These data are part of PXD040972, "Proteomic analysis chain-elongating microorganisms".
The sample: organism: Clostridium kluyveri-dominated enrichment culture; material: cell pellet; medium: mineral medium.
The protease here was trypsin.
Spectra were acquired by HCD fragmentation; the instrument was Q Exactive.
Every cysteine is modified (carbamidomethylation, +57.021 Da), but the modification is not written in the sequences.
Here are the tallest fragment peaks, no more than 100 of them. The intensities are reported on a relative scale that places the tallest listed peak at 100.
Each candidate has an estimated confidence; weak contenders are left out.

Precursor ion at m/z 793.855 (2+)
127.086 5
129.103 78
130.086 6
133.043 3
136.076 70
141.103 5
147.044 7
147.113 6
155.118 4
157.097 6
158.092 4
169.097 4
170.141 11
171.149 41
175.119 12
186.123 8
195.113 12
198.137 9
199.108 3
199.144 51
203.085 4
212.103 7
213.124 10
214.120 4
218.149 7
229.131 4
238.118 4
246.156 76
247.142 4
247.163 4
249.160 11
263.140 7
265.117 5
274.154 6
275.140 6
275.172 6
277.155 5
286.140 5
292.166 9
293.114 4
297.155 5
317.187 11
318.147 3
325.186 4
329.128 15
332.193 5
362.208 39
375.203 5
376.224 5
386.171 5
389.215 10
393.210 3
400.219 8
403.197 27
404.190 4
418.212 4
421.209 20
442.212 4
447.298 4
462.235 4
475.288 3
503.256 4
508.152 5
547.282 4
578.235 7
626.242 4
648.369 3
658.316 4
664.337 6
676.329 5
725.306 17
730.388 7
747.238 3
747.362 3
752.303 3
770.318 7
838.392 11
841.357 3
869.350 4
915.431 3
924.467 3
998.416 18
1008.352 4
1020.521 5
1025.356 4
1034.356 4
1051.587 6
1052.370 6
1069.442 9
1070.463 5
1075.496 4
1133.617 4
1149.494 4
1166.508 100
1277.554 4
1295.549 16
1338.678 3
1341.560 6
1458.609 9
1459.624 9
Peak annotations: 175.119 is y1, 246.156 is y2, 578.235 is y5, 725.306 is y6, 838.392 is y7, 998.416 is y8, 1069.442 is y9, 1166.508 is y10, 1295.549 is y11, 1458.609 is y12, 292.166 is b2, 421.209 is b3, 1341.560 is b11, 158.092 is y1-NH3, 229.131 is y2-NH3, 1149.494 is y10-NH3, 1277.554 is y11-H2O, 274.154 is b2-H2O, 275.140 is b2-NH3, 403.197 is b3-H2O, 393.210 is a3, 141.103 is int(PA-CO), 169.097 is int(PA), 265.117 is int(YE-CO), 293.114 is int(YE), 329.128 is int(PAC), 442.212 is int(PACI), 133.043 is immonium C(cam), 136.076 is immonium Y, 1459.624 is y12 iso1
Peptide: KYEPACIFCGDAR
P(correct): 0.99
Modifications: only the fixed ones; Theoretical neutral mass: 1585.7017 Da; Bond coverage: 10 of 12; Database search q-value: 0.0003; Measured neutral mass: 1585.695 Da; Residues whose order the peaks leave open: C9-D11